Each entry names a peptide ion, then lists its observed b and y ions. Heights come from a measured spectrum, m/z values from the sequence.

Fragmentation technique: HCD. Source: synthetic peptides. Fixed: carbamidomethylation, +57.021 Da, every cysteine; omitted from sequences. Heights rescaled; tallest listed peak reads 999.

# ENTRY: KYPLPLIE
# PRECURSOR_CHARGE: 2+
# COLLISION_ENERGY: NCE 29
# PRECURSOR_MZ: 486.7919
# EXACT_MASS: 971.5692
mass/charge	Rel. Int.	label
712.4392	999	b6
148.0604	739	y1
261.1445	490	y2
502.3024	280	b4
825.5233	230	b7
300.1812	160	b5++
471.2813	150	y4
599.3552	60	b5
356.7232	50	b6++
292.1656	30	b2
681.4182	20	y6
413.2653	10	b7++

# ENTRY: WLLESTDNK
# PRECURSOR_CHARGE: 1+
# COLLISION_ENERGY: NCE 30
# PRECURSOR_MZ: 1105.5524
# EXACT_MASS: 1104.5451
mass/charge	Rel. Int.	label
564.2624	999	y5
806.3890	719	y7
845.4039	559	b7
693.3050	460	y6
477.2303	350	y4
300.1707	320	b2
542.2973	200	b4
261.1557	180	y2
413.2547	160	b3
919.4731	130	y8
629.3293	120	b5
959.4469	120	b8
376.1827	60	y3
730.3770	40	b6

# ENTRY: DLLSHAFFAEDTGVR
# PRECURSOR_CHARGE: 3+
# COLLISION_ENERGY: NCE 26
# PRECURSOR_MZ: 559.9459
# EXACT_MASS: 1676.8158
mass/charge	Rel. Int.	label
547.2834	999	y5
676.3260	869	y6
725.3597	819	y13++
747.3632	609	y7
784.3988	609	b7
432.2565	500	y4
931.4672	500	b8
229.1183	380	b2
331.2088	320	y3
1002.5043	290	b9
668.8177	250	y12++
637.3304	220	b6
625.3016	190	y11++
894.4316	180	y8
175.1190	130	y1
1041.5000	120	y9
1112.5371	100	y10
466.2372	80	b8++
374.1852	70	y7++
274.1874	60	y2
447.7194	60	y8++
501.7558	60	b9++
216.6319	50	y4++
566.2933	50	b5
342.2024	40	b3
392.7030	40	b7++
1131.5470	40	b10
338.6667	30	y6++
1246.5739	30	b11
674.3144	20	b12++
781.9017	20	y14++
274.1454	10	y5++

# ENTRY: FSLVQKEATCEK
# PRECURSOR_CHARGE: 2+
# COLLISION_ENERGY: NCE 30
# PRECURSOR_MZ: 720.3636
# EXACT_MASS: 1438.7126
mass/charge	Rel. Int.	label
993.4670	999	y8
865.4084	819	y7
737.3134	649	y6
603.3134	569	y10++
1092.5354	529	y9
646.8294	519	y11++
348.1918	400	b3
546.7713	340	y9++
235.1077	330	b2
608.2708	320	y5
436.1860	230	y3
447.2602	220	b4
537.2337	220	y4
147.1128	210	y1
1205.6195	150	y10
276.1554	130	y2
497.2371	100	y8++
832.4564	90	b7
903.4935	70	b8
1293.6144	70	b11
575.3188	60	b5
1004.5411	60	b9
1292.6515	30	y11
1164.5718	20	b10